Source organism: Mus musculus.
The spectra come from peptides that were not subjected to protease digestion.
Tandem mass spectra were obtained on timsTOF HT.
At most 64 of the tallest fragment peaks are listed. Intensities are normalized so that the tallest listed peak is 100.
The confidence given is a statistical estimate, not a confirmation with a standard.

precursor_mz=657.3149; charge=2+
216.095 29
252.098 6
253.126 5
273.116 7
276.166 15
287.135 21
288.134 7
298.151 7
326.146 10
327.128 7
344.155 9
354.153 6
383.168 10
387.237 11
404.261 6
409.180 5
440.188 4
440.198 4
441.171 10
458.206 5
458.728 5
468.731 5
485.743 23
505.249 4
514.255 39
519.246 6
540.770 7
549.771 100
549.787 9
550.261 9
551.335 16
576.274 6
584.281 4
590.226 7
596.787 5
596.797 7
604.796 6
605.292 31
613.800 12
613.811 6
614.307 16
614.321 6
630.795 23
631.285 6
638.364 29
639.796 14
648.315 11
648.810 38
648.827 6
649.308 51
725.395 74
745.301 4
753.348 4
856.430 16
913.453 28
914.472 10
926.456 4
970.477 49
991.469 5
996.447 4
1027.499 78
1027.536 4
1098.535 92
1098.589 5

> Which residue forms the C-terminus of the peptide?
That is arginine (R).

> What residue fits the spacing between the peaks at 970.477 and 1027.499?
Observed difference: 57.022. Matching residue: glycine (G). Residue mass: 57.021.

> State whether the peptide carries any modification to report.
Modifications to report: none.

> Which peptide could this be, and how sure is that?
SQAGGGMSSFKTR
Chance of being right: 99%

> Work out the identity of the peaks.
y2 at 276.166, y3 at 404.261, y4 at 551.335, y5 at 638.364, y6 at 725.395, y7 at 856.430, y8 at 913.453, y9 at 970.477, y9^2+ at 485.743, y10 at 1027.499, y10^2+ at 514.255, y11 at 1098.535, y11^2+ at 549.771, y12^2+ at 613.800, b2 at 216.095, b3 at 287.135, b4 at 344.155, b6 at 458.206, y3-NH3 at 387.237, y10-H2O^2+ at 505.249, y11-H2O^2+ at 540.770, y12-H2O^2+ at 604.796, y12-NH3^2+ at 605.292, b4-H2O at 326.146, b4-NH3 at 327.128, b5-H2O at 383.168, b6-H2O at 440.188, b6-NH3 at 441.171, b9-H2O at 745.301, parent-H2O^2+ at 648.315, parent-NH3^2+ at 648.810, y12^2+ isotope at 614.307, parent-NH3^2+ isotope at 649.308

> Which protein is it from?
Seminal vesicle secretory protein 5 (Svs5, P30933), residues 103 to 115.

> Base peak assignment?
m/z 549.771 = y11^2+; the last 11 residues (AGGGMSSFKTR), charge 2+.

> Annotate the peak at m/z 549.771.
m/z 549.771 is assigned as y11^2+, that is, the last 11 residues (AGGGMSSFKTR), charge 2+.

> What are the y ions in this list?
y2, y3, y4, y5, y6, y7, y8, y9, y10, y11 and y12.